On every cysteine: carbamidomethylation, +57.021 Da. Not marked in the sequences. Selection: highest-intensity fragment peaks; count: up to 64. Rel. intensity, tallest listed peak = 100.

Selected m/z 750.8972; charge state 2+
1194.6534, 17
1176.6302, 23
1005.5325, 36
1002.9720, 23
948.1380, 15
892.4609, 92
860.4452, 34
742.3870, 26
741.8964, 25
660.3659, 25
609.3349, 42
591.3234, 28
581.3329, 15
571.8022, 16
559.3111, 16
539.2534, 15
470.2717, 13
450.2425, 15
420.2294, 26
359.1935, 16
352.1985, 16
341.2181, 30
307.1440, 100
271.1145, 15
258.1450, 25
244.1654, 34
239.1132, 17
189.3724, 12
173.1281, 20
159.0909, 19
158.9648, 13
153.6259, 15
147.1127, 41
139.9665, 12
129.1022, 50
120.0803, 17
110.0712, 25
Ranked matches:
* EKTHLPDFLICK [99%]
Modifications: only the fixed ones; Elemental formula: C68H109N17O19S; Monoisotopic mass: 1499.7806 Da; Mass error: -0.5 ppm; Share of listed intensity explained: 63%; Bond coverage: 6 of 11; Protein: E3 ubiquitin-protein ligase listerin (LTN1, O94822); Protein positions: 859-870; Observed mass: 1499.780 Da; Order taken from the database: E1-K2, H4-L5, P6-L9
Matched peaks: 110.0712 [immonium H]; 120.0803 [immonium F]; 129.1022 [y1-H2O]; 147.1127 [y1]; 239.1132 [internal TH]; 258.1450 [b2]; 307.1440 [y2]; 352.1985 [internal THL]; 359.1935 [b3]; 420.2294 [y3]; 571.8022 [y9²⁺]; 581.3329 [a5]; 591.3234 [b5-H2O]; 609.3349 [b5]; 741.8964 [p-H2O²⁺]; 742.3870 [p-NH3²⁺]; 892.4609 [y7]; 1176.6302 [b10-H2O]; 1194.6534 [b10]

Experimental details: Species sampled: Homo sapiens. Data were collected on Q Exactive.